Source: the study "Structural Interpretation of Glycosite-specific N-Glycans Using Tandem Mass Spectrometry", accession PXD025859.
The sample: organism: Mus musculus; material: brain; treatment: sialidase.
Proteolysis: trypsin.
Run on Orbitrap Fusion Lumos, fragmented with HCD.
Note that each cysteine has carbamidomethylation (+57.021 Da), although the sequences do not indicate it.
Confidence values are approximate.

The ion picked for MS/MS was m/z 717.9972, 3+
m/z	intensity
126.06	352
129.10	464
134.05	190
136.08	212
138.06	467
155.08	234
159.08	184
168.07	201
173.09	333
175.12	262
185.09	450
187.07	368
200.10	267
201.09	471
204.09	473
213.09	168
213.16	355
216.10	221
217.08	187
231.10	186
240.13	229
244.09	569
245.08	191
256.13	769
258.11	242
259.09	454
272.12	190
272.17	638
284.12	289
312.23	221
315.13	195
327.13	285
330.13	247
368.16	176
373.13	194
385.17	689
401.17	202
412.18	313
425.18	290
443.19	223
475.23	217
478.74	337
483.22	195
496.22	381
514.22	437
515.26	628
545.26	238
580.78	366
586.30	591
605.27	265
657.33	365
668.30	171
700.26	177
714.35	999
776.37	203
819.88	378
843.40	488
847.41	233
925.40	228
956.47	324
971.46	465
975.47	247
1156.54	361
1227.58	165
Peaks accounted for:
| m/z | ion |
|---|---|
| 175.12 | y1 |
| 272.17 | y2 |
| 515.26 | y5 |
| 586.30 | y6 |
| 657.33 | y7 |
| 714.35 | y8 |
| 843.40 | y9 |
| 971.46 | y11 |
| 1156.54 | y14 |
| 1227.58 | y15 |
| 819.88 | y19^2 |
| 244.09 | b3 |
| 443.19 | b6 |
| 514.22 | b7 |
| 668.30 | b9 |
| 925.40 | b11 |
| 425.18 | b6-H2O |
| 496.22 | b7-H2O |
| 216.10 | a3 |
| 200.10 | int. GAA |
| 240.13 | int. AAP |
| 258.11 | int. EGA |
| 284.12 | int. PGE |
| 315.13 | int. GEQ |
| 412.18 | int. PGEQ |
| 483.22 | int. PGEQA |
Sequences that fit:
- GGEGAAAPGEQAGGAGAEGAAGGEPR (99%)
PTMs: none
Chemical formula: C85H134N30O36
Mass error: +5.6 ppm
Matched intensity: 45%
Cleavages seen: 14 of 25
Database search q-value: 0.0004
Protein: Myristoylated alanine-rich C-kinase substrate (Marcks, P26645)
Organism: Mus musculus
Observed mass: 2150.970 Da
Cleavage: one end was not made by the enzyme